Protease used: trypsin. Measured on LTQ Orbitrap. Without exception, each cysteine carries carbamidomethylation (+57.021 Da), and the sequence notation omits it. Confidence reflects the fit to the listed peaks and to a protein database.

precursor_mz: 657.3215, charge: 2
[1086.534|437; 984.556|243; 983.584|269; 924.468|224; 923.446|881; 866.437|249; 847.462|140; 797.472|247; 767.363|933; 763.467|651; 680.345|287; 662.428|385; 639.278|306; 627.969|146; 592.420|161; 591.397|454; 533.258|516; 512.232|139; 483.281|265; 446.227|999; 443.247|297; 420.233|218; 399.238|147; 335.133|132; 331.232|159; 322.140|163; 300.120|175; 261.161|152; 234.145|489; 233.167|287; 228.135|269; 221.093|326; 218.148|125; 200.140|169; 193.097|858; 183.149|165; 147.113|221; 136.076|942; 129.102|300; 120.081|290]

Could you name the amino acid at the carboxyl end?
The residue is lysine (K).

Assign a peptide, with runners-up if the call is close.
  GGIYGVSFSPDSK | 0.99

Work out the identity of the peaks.
446.23 = y4 | 136.08 = immonium Y | 767.36 = y7 | 923.45 = y9 | 193.10 = internal YG-CO | 533.26 = y5 | 234.15 = y2 | 221.09 = internal YG | 129.10 = y1-H2O | 120.08 = immonium F | 228.14 = b3 | 866.44 = y8 | 147.11 = y1 | 300.12 = internal SPD | 200.14 = a3 | 322.14 = internal SFS

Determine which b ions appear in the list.
b3.

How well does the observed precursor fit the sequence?
The computed m/z is 657.3222; the error is therefore -1.1 ppm.